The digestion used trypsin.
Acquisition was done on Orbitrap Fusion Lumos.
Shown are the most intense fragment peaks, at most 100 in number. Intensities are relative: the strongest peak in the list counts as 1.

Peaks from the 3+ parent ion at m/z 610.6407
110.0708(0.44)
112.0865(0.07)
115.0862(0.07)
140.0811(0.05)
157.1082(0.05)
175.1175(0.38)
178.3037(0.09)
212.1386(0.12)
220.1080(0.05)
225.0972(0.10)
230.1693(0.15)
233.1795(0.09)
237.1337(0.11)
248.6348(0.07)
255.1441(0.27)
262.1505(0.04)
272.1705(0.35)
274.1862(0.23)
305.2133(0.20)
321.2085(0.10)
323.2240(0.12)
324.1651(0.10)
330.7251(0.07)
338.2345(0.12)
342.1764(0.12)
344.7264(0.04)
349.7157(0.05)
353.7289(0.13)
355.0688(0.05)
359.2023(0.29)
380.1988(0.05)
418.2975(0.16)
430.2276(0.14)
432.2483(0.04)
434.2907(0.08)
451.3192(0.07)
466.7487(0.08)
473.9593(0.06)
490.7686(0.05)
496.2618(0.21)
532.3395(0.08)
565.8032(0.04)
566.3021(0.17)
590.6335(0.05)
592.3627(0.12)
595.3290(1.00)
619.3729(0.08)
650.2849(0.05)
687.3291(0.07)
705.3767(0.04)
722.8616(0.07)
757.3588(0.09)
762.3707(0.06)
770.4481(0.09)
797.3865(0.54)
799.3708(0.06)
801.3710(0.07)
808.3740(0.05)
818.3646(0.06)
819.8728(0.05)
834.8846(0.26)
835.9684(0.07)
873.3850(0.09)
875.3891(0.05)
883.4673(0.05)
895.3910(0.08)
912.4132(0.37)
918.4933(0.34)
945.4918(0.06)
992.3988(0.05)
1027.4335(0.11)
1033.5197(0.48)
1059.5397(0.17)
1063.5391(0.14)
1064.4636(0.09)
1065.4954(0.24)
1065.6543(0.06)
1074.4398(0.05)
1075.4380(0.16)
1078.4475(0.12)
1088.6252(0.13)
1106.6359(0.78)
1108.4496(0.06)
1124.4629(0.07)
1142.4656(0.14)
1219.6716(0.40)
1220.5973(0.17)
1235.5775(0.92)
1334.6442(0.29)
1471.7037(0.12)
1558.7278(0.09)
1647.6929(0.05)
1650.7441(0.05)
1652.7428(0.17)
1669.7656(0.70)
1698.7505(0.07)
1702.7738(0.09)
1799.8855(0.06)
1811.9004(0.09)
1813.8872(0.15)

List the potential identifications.
[+304.2071]-LNRDDDSDVHSPR (secure, 99%)

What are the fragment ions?
175.1175 is y1 | 272.1705 is y2 | 359.2023 is y3 | 496.2618 is y4 | 248.6348 is y4²⁺ | 595.3290 is y5 | 797.3865 is y7 | 912.4132 is y8 | 1027.4335 is y9 | 1142.4656 is y10 | 418.2975 is b1 | 532.3395 is b2 | 344.7264 is b3²⁺ | 918.4933 is b5 | 1033.5197 is b6 | 1235.5775 is b8 | 1334.6442 is b9 | 1471.7037 is b10 | 1558.7278 is b11 | 157.1082 is y1-H2O | 255.1441 is y2-NH3 | 342.1764 is y3-NH3 | 895.3910 is y8-NH3 | 1124.4629 is y10-H2O | 225.0972 is HS internal | 237.1337 is VH internal | 324.1651 is VHS internal | 110.0708 is Imm-H | 112.0865 is Imm-R-NH3 | 305.2133 is intact tag

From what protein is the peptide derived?
Sorbin and SH3 domain-containing protein 1 (Sorbs1, Q62417), residues 240 to 252.

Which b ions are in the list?
b1, b2, b3, b5, b6, b8, b9, b10 and b11.

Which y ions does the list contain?
y1, y2, y3, y4, y5, y7, y8, y9 and y10.